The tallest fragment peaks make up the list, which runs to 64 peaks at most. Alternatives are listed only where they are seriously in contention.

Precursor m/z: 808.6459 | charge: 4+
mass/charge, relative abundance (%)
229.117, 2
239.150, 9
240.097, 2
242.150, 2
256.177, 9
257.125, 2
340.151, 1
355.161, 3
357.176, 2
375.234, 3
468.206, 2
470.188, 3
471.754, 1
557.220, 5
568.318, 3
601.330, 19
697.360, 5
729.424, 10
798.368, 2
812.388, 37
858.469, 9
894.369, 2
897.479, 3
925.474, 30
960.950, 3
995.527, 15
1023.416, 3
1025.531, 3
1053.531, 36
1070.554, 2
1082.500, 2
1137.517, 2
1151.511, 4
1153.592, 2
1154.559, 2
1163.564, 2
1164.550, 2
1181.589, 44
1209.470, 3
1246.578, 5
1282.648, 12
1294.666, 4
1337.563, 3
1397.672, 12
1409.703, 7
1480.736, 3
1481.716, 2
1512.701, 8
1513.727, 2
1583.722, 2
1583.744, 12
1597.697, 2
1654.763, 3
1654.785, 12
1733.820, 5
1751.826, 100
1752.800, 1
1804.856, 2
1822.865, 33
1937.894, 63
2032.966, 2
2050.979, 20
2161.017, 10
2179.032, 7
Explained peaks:
internal DL	229.12
b2-NH3	239.15
internal LQ	242.15
b2	256.18
internal QQ	257.13
internal DAPA	355.16
internal DLQ	357.18
y3	375.23
internal PAADN(deam)	470.19
internal PSQED	557.22
b5	568.32
y5	601.33
b6	697.36
y6	729.42
b7	812.39
y7	858.47
a8	897.48
b8	925.47
y17-NH3^2+	960.95
y8	995.53
a9	1025.53
b9	1053.53
a10	1153.59
b10-H2O	1163.56
b10-NH3	1164.55
b10	1181.59
y10	1282.65
b11	1294.67
y11	1397.67
b12	1409.70
b13	1480.74
y12	1512.70
y13	1583.74
y14	1654.79
y15-H2O	1733.82
y15	1751.83
y16-H2O	1804.86
y16	1822.87
y17	1937.89
b19-H2O	2032.97
b19	2050.98
y19-H2O	2161.02
y19	2179.03
Possible peptides: {"VRPSQEDLQQIDAPAADN(deam)TWHEKPELSR": "95%"}
PTMs: deamidation on N18
Calculated monoisotopic mass: 3230.5592 Da
Precursor mass error: -1.5 ppm
Matched intensity: 92%
Cleavages seen: 21 of 27
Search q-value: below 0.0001
Protein: DNA ligase (SMACR_00082, A0A8S8ZKB7)
Position in protein: 175-202
Species: Sordaria macrospora
Observed mass: 3230.554 Da
Residues whose order the peaks leave open: V1-R2, P3-Q5, P24-E25, L26-R28

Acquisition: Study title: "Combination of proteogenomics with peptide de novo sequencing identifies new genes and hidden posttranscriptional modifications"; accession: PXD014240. Biological source: Sordaria macrospora. Conditions of this sample: strain: R19027 (wild type); genotype: wild type; genome: PRJNA391581; material: mycelium; time: 7 days; medium: BMM liquid medium; method: trypsin digestion, pH 8. The peptides come from proteins digested with trypsin.